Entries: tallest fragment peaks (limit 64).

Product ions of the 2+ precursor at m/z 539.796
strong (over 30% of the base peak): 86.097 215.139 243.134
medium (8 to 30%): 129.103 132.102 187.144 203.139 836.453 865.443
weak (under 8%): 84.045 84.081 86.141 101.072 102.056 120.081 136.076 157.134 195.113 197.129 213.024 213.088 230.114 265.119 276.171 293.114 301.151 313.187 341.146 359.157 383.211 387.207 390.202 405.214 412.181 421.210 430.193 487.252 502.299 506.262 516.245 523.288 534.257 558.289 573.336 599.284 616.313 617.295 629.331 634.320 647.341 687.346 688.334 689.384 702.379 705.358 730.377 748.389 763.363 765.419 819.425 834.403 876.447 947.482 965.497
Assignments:
| m/z | ion |
|---|---|
| 84.045 | Imm-E-H2O |
| 84.081 | Imm-K-NH3 |
| 86.097 | Imm-L/I |
| 101.072 | Imm-Q |
| 102.056 | Imm-E |
| 120.081 | Imm-F |
| 132.102 | y1 |
| 203.139 | y2 |
| 215.139 | a2 |
| 230.114 | internal TQ |
| 243.134 | b2 |
| 276.171 | internal FK |
| 301.151 | internal TQA |
| 313.187 | y3-H2O |
| 341.146 | internal ETQ-H2O |
| 359.157 | internal ETQ |
| 387.207 | internal EFK-H2O |
| 390.202 | b3 |
| 405.214 | internal EFK |
| 430.193 | internal ETQA |
| 487.252 | internal KETQ |
| 506.262 | internal FKET |
| 534.257 | internal EFKE |
| 629.331 | b5-H2O |
| 647.341 | b5 |
| 689.384 | y6 |
| 730.377 | b6-H2O |
| 748.389 | b6 |
| 819.425 | y7-NH3 |
| 836.453 | y7 |
| 876.447 | b7 |
| 947.482 | b8 |
| 965.497 | y8 |
Candidate peptides: {"IEFKETQAL": 0.99}
Modified residues: none
Monoisotopic mass: 1077.5706 Da
Cleavages seen: 7 of 8
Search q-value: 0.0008
Source protein: Eukaryotic initiation factor 4A-II (EIF4A2, Q14240)
Residues: 97-105
Species: Homo sapiens

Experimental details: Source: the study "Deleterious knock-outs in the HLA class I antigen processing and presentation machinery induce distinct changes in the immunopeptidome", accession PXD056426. Sample organism: Homo sapiens. The sample: strain: HAP1; material: cultured cells; extract: HLA class I immunopeptides (W6/32 immunoprecipitation). Measurement was carried out with no protease digestion. The mass spectrometer used was Q Exactive HF, with HCD as the fragmentation method.